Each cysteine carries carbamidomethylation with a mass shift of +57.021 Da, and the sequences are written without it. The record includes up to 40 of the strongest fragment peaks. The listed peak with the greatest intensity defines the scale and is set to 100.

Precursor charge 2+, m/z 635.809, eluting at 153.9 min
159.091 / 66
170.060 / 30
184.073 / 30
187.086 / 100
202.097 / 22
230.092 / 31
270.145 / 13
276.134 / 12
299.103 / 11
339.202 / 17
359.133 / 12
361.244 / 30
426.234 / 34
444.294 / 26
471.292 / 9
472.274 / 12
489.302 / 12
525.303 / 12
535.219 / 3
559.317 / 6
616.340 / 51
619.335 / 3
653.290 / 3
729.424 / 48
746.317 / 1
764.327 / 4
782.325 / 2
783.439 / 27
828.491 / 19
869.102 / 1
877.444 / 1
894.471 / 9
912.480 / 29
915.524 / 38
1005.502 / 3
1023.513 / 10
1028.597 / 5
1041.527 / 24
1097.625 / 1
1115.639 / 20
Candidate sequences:
- (+43.01)-WEEFFQTLK: 0.90
Mods: carbamylation on the N-terminus | Chemical formula: C61H83N13O17 | Explained intensity: 37% | Bonds covered: 5 of 8 | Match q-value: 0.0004 | Neutral mass: 1269.603 Da | Residues the ladder does not order: T7-K9
Annotated peaks:
159.091 W immonium
230.092 b1
361.244 y3
912.480 y7
783.439 y6
1041.527 y8
202.097 a1
359.133 b2
489.302 y4
472.274 y4-NH3
1023.513 y8-H2O
894.471 y7-H2O
471.292 y4-H2O

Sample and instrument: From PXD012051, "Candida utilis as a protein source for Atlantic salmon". The sample was taken from Salmo salar. Conditions of this sample: material: blood plasma. Protease: trypsin. The measurements were made on Q Exactive.